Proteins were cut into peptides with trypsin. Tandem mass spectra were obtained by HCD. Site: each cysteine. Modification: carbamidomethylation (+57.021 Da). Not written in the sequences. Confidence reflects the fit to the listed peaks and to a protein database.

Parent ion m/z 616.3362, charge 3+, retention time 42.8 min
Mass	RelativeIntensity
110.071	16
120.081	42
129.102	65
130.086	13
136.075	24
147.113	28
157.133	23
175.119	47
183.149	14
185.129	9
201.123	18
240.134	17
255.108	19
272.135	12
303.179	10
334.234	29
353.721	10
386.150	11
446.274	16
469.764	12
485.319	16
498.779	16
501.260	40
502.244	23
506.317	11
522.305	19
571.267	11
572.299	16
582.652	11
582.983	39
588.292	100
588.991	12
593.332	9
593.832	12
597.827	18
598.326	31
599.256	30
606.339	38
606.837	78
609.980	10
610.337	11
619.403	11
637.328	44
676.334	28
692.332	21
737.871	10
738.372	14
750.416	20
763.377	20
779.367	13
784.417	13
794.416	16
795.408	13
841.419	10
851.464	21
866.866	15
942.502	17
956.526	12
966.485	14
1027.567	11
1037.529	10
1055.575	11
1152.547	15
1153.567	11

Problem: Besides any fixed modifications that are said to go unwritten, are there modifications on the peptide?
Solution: None to report.

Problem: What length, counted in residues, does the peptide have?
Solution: A total of 16 residues.

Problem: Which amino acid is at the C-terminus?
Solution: That is arginine (R).

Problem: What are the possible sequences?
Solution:
- SRLKPIDADTIDIYAR (very high)

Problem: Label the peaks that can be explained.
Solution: immonium Y (136.08) | y1 (175.12) | b4 (485.32) | b9^2 (498.78) | y4 (522.31) | parent-H2O^3 (610.34) | y5 (637.33) | y6 (750.42) | y7 (851.46) | y8 (966.49) | y9 (1037.53) | y10 (1152.55)